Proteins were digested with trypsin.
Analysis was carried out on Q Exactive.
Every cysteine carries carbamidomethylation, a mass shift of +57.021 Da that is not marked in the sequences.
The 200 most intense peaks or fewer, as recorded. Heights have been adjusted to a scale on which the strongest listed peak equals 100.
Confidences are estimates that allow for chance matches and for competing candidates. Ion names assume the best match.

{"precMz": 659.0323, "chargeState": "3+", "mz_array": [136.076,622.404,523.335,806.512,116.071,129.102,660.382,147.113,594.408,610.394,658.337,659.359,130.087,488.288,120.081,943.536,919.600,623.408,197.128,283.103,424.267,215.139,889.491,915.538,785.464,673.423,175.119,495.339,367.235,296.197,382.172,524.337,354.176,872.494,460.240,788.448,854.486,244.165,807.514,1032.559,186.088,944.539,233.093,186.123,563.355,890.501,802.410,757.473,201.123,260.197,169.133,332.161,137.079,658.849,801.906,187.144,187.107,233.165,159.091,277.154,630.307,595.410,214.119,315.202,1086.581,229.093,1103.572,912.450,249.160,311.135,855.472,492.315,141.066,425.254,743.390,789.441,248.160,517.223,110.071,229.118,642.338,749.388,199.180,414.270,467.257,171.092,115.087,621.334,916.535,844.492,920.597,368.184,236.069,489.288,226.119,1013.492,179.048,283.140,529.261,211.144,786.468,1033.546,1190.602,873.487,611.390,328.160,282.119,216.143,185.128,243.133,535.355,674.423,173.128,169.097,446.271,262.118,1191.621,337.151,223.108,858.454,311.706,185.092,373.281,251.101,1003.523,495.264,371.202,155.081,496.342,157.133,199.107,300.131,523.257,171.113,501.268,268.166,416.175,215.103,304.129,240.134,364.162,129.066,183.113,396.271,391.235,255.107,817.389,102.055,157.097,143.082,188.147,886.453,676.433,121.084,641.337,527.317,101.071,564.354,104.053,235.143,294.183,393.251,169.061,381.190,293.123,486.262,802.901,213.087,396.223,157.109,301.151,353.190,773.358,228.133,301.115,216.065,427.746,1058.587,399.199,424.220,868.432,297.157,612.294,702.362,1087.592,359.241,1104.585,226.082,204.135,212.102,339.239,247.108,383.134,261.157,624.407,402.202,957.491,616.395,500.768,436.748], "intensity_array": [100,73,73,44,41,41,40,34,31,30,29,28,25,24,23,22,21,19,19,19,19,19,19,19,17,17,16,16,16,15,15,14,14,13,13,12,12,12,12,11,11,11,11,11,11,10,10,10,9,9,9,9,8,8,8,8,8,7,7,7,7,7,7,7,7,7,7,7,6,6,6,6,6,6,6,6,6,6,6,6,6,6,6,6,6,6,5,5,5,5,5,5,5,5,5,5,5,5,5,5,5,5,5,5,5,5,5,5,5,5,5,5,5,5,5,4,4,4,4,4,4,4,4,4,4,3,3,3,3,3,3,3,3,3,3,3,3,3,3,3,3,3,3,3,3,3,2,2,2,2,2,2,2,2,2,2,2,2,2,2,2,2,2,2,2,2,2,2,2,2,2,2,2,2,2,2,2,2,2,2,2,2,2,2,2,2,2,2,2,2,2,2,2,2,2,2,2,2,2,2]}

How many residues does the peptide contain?
The peptide is 18 residues long.

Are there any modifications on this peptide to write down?
Yes (methylation on E10).

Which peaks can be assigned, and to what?
147.113 -> y1+, 260.197 -> y2+, 373.281 -> y3+, 187.144 -> y3++, 616.395 -> y5+, 673.423 -> y6+, 788.448 -> y7+, 889.491 -> y8+, 1032.559 -> y9+, 424.267 -> b4+, 523.335 -> b5+, 622.404 -> b6+, 311.706 -> b6++, 785.464 -> b7+, 872.494 -> b8+, 436.748 -> b8++, 943.536 -> b9+, 1086.581 -> b10+, 801.906 -> b15++, 858.454 -> b16++, 129.102 -> y1-H2O+, 130.087 -> y1-NH3+, 854.486 -> b8-H2O+, 855.472 -> b8-NH3+, 427.746 -> b8-H2O++, 396.271 -> a4+, 495.339 -> a5+, 594.408 -> a6+, 757.473 -> a7+, 915.538 -> a9+, 268.166 -> GPL internal, 301.151 -> DGK internal, 367.235 -> GPLV internal, 416.175 -> DGKD internal, 136.076 -> immonium Y, 137.079 -> immonium Y isotope, 496.342 -> a5+ isotope, 524.337 -> b5+ isotope, 595.410 -> a6+ isotope, 623.408 -> b6+ isotope, 624.407 -> b6+ 2nd isotope, 674.423 -> y6+ isotope, 786.468 -> b7+ isotope, 802.410 -> b15++ isotope, 890.501 -> y8+ isotope, 916.535 -> a9+ isotope, 944.539 -> b9+ isotope, 1087.592 -> b10+ isotope

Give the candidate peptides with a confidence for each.
RGPLVVYSAE[+14.0157]TDGKDLIK (prob. 90%)

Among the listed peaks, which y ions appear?
y1, y2, y3, y5, y6, y7, y8 and y9.

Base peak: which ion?
m/z 136.076 is identified as immonium Y, representing the immonium ion of tyrosine.

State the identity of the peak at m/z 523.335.
m/z 523.335 is assigned as b5+, that is, the first 5 residues (RGPLV), charge 1+.